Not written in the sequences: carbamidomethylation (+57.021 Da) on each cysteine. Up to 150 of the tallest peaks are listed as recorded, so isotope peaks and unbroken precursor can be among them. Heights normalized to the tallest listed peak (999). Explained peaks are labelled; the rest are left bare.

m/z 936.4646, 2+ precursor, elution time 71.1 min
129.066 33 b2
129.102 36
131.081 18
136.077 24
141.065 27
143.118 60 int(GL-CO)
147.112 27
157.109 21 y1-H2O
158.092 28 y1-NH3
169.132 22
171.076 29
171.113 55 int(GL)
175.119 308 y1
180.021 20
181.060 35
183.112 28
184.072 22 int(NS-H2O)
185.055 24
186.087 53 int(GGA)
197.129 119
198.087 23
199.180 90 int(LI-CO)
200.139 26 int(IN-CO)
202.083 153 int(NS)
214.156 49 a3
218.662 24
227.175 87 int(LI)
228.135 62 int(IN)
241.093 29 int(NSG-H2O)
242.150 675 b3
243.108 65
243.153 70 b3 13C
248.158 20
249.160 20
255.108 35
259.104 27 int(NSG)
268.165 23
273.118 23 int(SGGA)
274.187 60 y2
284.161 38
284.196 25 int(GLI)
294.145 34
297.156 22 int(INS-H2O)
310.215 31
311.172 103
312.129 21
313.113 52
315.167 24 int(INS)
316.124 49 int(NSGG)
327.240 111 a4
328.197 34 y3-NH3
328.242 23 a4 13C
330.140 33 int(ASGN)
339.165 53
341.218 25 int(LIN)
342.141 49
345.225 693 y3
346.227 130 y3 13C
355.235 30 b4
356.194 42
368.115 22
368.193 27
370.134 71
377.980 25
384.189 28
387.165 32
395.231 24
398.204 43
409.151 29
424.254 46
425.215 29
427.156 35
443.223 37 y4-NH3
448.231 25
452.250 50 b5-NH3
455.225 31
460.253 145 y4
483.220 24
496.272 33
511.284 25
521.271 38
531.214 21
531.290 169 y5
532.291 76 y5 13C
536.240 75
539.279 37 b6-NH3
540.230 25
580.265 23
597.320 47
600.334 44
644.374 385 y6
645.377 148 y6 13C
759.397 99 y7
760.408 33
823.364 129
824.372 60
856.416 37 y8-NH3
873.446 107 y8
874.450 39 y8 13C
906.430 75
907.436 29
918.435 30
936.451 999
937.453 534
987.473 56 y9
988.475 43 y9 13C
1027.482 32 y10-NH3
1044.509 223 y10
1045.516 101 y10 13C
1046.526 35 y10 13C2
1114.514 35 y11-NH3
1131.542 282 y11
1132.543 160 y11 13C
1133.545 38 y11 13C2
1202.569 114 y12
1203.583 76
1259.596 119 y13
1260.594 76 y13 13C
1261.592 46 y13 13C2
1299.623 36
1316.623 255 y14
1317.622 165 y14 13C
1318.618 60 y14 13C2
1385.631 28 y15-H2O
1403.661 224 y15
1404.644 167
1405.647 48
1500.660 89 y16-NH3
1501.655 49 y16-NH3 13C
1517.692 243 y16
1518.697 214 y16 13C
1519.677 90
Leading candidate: AGLINSGGASGNNDLADAVR (0.99)
Mods: none
Precursor mass error: +0.7 ppm
Protein: Fructose-bisphosphate aldolase class 1 (fbaB, B4EYA6)
Protein's organism: Proteus mirabilis
Order not fixed by the main ion series: A1-G2

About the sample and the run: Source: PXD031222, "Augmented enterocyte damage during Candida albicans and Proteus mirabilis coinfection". Species in the dataset: Candida albicans and Proteus mirabilis HI4320. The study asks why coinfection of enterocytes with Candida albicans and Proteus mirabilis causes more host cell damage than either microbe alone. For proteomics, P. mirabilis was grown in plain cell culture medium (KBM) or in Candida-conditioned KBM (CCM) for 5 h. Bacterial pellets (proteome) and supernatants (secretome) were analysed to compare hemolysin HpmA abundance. Recorded for this sample: strain: HI4320; medium: KBM cell culture medium; treatment: none (unconditioned medium); time: 5 h. Protease used: trypsin. Instrument for these spectra: Q Exactive HF.